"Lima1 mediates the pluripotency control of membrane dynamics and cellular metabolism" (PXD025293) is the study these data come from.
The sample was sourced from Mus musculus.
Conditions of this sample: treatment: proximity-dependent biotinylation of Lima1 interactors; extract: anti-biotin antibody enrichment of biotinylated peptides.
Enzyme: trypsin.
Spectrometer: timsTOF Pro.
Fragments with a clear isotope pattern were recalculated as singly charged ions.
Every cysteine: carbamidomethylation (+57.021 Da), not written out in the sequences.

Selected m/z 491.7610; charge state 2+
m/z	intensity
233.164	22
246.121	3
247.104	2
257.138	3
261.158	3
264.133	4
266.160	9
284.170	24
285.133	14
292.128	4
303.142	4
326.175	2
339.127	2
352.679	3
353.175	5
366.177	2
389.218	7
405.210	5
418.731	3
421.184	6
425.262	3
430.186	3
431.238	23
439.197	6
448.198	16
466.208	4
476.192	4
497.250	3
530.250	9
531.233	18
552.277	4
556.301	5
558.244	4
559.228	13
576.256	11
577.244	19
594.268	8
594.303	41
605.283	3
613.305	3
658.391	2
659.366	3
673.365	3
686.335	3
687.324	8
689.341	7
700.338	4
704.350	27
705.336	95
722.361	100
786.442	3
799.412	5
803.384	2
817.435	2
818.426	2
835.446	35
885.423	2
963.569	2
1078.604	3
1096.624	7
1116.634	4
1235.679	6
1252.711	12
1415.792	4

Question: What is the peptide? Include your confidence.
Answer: FIQYFHK
Confidence in the match: 99%

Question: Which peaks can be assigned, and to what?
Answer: y5 722.36 | y5-NH3 705.34 | y4 594.30 | y6 835.45 | y2 284.17 | y3 431.24 | a2 233.16 | internal YFH 448.20 | internal FH 285.13 | internal QYFH 576.26 | y2-H2O 266.16 | b3 389.22 | internal QYF 439.20 | internal IQY 405.21 | y5-NH3(2+) 353.18 | b4 552.28 | internal QY 292.13 | internal QY-CO 264.13 | internal FH-CO 257.14 | b2 261.16 | y6-NH3 818.43